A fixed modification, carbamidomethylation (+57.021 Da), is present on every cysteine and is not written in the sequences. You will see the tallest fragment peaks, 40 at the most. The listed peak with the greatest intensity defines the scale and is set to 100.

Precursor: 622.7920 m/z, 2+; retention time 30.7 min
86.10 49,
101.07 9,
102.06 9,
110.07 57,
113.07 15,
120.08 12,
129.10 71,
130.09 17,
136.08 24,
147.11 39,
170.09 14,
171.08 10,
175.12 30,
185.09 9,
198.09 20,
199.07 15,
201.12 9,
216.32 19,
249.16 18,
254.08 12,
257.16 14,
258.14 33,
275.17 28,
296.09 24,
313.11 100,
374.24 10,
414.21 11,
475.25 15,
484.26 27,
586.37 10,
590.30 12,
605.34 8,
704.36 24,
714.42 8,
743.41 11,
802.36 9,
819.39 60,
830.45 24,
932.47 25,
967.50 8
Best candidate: [Delta:H(2)C(2)]-NGDIDNDTVQK - highly likely, 85%
PTMs: an acetaldehyde adduct on the N-terminus
Cleavages seen: 7 of 10
Precursor neutral mass: 1243.569 Da
Interpreted peaks: b3 (313.11) | y1-H2O (129.10) | y7 (819.39) | imm(L/I) (86.10) | y1 (147.11) | y2-NH3 (258.14) | y2 (275.17) | y8 (932.47) | y6 (704.36) | b3-NH3 (296.09) | b2 (198.09) | y1-NH3 (130.09) | a1 (113.07) | y2-H2O (257.16) | a2 (170.09) | y3 (374.24) | internal TV (201.12) | imm(Q) (101.07) | y7-NH3 (802.36)

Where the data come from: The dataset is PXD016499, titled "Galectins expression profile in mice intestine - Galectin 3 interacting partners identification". Sampled organism(s): Mus musculus. Sample details: strain: C57BL/6; material: jejunum enterocytes. Protein digestion was performed with trypsin. Fragmentation used: HCD.